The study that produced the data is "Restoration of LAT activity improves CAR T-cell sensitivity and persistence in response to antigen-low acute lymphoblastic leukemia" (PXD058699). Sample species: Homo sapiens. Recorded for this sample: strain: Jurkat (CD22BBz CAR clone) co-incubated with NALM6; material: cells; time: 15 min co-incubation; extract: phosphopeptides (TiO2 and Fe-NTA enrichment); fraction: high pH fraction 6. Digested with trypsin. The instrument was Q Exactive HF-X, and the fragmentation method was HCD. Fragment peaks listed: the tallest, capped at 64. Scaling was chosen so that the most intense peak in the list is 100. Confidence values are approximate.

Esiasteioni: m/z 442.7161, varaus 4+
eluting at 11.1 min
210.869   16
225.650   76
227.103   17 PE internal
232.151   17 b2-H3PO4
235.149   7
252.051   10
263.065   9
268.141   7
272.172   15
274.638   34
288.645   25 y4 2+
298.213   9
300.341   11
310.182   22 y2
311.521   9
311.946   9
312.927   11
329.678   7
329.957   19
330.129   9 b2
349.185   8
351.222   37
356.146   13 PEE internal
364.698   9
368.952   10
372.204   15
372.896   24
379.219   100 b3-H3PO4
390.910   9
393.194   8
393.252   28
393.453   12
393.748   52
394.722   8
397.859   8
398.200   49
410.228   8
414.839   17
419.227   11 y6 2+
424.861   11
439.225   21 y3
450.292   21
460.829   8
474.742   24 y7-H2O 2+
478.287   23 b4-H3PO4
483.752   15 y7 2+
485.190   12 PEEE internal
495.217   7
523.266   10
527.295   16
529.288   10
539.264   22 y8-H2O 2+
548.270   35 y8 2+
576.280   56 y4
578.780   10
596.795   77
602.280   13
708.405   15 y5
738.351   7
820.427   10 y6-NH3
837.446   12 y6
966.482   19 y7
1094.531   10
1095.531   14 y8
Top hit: R[Label:13C(6)]S[Phospho]FVPEEEK[Label:2H(4)]HEER[Label:13C(6)]
Conf.: 99%
Close rivals: none
Monoisotopic mass: 1766.8329 Da | Precursor mass error: +1.3 ppm | Taxon: Homo sapiens | Measured neutral mass: 1766.835 Da | Stretches of unproven order: R1-S2, F3-P5, E12-R13